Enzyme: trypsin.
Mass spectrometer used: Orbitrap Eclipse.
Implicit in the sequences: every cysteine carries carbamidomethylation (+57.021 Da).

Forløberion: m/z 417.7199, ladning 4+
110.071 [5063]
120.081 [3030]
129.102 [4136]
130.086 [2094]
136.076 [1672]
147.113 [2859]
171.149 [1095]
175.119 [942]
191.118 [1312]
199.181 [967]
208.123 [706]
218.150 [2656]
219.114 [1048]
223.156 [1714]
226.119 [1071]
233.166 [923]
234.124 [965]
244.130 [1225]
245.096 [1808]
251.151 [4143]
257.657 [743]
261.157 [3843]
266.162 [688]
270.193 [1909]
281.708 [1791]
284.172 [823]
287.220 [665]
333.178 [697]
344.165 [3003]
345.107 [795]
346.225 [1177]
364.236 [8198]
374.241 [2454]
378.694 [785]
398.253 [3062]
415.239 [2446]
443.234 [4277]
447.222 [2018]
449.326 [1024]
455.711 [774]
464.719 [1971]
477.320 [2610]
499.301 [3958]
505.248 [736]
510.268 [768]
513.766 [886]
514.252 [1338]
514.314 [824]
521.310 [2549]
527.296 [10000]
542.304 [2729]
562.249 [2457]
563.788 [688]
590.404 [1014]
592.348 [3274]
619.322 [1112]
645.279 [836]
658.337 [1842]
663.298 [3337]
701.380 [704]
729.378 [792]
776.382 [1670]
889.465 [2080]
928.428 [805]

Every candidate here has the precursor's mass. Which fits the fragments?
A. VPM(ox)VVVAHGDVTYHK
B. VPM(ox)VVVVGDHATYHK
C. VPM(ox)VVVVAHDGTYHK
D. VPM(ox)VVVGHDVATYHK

Choose B, VPM(ox)VVVVGDHATYHK. Matched b and y ions by option: 7 for A, 11 for B, 9 for C and 8 for D.

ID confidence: 0.99
Ion assignments: {"110.071": "Imm-H", "129.102": "y1-H2O+", "130.086": "y1-NH3+", "136.076": "Imm-Y", "147.113": "y1+", "266.162": "y2-H2O+", "284.172": "y2+", "344.165": "b3+", "378.694": "y6++", "415.239": "a4+", "443.234": "b4+", "455.711": "y8-H2O++", "464.719": "y8++", "505.248": "y9-H2O++", "514.252": "y9++", "542.304": "b5+", "563.788": "y10++", "619.322": "y5+", "776.382": "y14-NH3++", "928.428": "y8+"}
Probable co-eluting peptide: RLQEMAFLNK (3+, m/z 417.23): y2+ 261.157, b2+ 270.193, y3+ 374.241, b3+ 398.253, y4+ 521.310, b4+ 527.296, y5+ 592.348, b5+ 658.337, b6+ 729.378